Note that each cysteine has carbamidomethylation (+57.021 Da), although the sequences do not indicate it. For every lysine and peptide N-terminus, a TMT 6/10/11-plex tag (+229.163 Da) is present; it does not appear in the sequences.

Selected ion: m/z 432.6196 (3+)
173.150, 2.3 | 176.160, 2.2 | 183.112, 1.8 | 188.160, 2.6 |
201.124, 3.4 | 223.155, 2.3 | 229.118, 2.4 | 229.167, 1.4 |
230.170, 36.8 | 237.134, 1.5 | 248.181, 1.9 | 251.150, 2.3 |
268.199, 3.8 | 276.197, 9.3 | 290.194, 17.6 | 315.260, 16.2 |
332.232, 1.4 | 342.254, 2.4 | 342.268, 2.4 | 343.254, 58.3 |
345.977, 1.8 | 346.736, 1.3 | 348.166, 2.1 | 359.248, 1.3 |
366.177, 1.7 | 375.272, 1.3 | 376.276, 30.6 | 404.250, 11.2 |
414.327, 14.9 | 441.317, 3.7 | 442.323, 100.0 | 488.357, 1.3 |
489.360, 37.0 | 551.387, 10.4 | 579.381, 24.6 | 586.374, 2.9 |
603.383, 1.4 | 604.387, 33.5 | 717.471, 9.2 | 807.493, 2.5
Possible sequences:
1. IVHLDLK: 90%
2. LVHLDLK: 5%
Leucine and isoleucine cannot be told apart here.
Mods: only the fixed ones
Chemical formula: C55[13C]8H108N12[15N]2O14
Theoretical neutral mass: 1294.8379 Da
Bond coverage: 6 of 6
Neutral mass: 1294.837 Da
Order not shown by the fragments: none
Assigned peaks (best match):
  376.28 y1
  489.36 y2
  604.39 y3
  717.47 y4
  343.25 b1
  442.32 b2
  579.38 b3
  290.19 b3(2+)
  346.74 b4(2+)
  807.49 b5
  404.25 b5(2+)
  359.25 y1-NH3
  586.37 y3-H2O
  315.26 a1
  414.33 a2
  551.39 a3
  201.12 LD-CO internal
  223.16 HL-CO internal
  229.12 LD internal
  237.13 VH internal
  251.15 HL internal
  366.18 HLD internal
  230.17 intact tag

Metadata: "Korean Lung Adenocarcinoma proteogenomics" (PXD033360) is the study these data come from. The sample originates from Homo sapiens. The sample: material: lung tissue; clinical group: never-smoker lung adenocarcinoma without EGFR or ALK alteration; extract: tryptic peptides, high-pH reversed-phase fraction, global proteome; fraction: 21. Proteins were subjected to digestion with trypsin. Acquisition details: instrument Q Exactive, fragmentation HCD.